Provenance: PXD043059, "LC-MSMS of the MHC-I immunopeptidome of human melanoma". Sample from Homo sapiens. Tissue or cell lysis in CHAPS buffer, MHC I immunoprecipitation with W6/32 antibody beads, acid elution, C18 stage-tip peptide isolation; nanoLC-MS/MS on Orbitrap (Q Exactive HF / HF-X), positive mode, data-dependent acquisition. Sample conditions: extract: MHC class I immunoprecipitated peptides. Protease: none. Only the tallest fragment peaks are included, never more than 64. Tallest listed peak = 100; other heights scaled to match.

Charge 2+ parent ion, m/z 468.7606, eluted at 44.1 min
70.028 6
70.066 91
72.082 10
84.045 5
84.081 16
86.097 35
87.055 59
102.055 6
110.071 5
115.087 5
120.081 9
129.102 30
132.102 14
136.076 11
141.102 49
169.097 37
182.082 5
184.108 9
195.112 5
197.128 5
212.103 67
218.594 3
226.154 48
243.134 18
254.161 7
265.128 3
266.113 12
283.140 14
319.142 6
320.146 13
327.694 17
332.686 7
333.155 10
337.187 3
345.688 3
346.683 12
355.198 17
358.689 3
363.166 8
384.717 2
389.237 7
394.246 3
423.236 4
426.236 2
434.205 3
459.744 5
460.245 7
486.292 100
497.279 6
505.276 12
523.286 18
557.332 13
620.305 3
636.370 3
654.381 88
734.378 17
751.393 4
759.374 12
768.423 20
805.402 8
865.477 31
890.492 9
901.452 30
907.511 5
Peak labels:
| m/z | ion |
|---|---|
| 486.292 | y4 |
| 70.066 | imm. P |
| 654.381 | y6 |
| 212.103 | PN internal |
| 87.055 | imm. N |
| 141.102 | a2 |
| 226.154 | PK internal |
| 169.097 | b2 |
| 86.097 | imm. L/I |
| 865.477 | y8 |
| 768.423 | y7 |
| 523.286 | PAPKE internal |
| 243.134 | y2-H2O |
| 327.694 | y6²⁺ |
| 355.198 | PKE internal |
| 84.081 | imm. K-NH3 |
| 283.140 | b3 |
| 132.102 | y1 |
| 557.332 | y5 |
| 266.113 | b3-NH3 |
| 184.108 | PN-CO internal |
| 363.166 | b4-NH3 |
| 460.245 | prec-NH3²⁺ |
| 389.237 | y3 |
| 102.055 | imm. E |
| 84.045 | imm. E-H2O |
| 751.393 | y7-NH3 |
| 394.246 | PAPK internal |
| 337.187 | PKE-H2O internal |
| 434.205 | b5-NH3 |
| 636.370 | y6-H2O |
| 265.128 | b3-H2O |
| 384.717 | y7²⁺ |
| 426.236 | APKE internal |
Assignment: APNPAPKEL
Estimated probability: 99%
Chemical formula: C42H69N11O13
Calculated mass: 935.5076 Da
Backbone bonds with an ion: 7 of 8
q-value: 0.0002
Protein: Cordon-bleu protein-like 1 (COBLL1, Q53SF7)
Measured neutral mass: 935.507 Da
Order not fixed by the main ion series: K7-E8